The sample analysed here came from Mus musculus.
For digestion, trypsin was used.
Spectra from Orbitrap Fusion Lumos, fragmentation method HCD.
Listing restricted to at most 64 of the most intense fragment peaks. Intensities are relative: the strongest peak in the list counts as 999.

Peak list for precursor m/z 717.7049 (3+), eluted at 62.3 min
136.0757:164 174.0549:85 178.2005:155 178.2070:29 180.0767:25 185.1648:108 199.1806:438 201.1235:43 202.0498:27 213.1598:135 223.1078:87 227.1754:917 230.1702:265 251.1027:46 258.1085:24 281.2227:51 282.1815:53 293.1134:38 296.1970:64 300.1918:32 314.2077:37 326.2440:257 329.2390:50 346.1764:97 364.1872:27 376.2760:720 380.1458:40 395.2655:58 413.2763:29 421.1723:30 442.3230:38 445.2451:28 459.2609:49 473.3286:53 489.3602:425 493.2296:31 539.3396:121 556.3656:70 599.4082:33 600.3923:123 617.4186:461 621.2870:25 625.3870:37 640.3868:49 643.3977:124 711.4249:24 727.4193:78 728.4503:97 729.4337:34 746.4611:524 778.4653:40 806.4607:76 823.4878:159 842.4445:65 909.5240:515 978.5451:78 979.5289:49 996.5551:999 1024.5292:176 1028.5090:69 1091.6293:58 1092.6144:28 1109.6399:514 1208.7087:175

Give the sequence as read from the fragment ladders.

The precursor ion (m/z 717.7049, charge 3+) has a neutral mass of 2150.093 Da.

Starting from water plus a proton (19.018), the y series reads from the C-terminus:
y1 376.2760: +357.2582 = K(+229.16)
y2 539.3396: +163.0636 = Y
y3 640.3868: +101.0472 = T
y4 727.4193: +87.0325 = S
y5 842.4445: +115.0252 = D
y ion 1028.5090: +186.0645 = a gap (could be W, or A + D, or E + G, in either order)
MH+ exceeds the last y ion by 1122.59, corresponding to residues not identified by this step

b-ion ladder, read starting at the N-terminus, from a single proton (1.007):
b1 329.2390: +328.2317 = V with the terminal +229.16
b2 442.3230: +113.0840 = L/I
b3 556.3656: +114.0426 = N
b4 643.3977: +87.0321 = S
b5 806.4607: +163.0630 = Y
b ion 1024.5292: +218.0685 = a gap (could be A + M(+15.99), or M + S, in either order)

Across the two ladders, b 1024.5292 to the complement of y 1028.5090: 99.07 = V

Partial sequence: (+229.16)-VLNSY[218.0685]V[186.0645]DSTYK(+229.16). L = Leu or Ile.

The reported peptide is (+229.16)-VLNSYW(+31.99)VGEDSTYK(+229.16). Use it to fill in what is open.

W(+31.99) weighs 218.069, for the gap of 218.0685.
GE weighs 186.064, for the gap of 186.0645.
Whole peptide: calculated 2150.094 Da, measured 2150.093.

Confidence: 0.90
Peak labels:
376.2760 → y1 +K(+229.16)
539.3396 → y2 +Y
640.3868 → y3 +T
727.4193 → y4 +S
842.4445 → y5 +D
1028.5090 → y7 +GE
329.2390 → b1 +(+229.16)-V
442.3230 → b2 +L
556.3656 → b3 +N
643.3977 → b4 +S
806.4607 → b5 +Y
1024.5292 → b6 +W(+31.99)
625.3870 → b4-H2O
778.4653 → a5
136.0757 → immonium Y
230.1702 → tag ion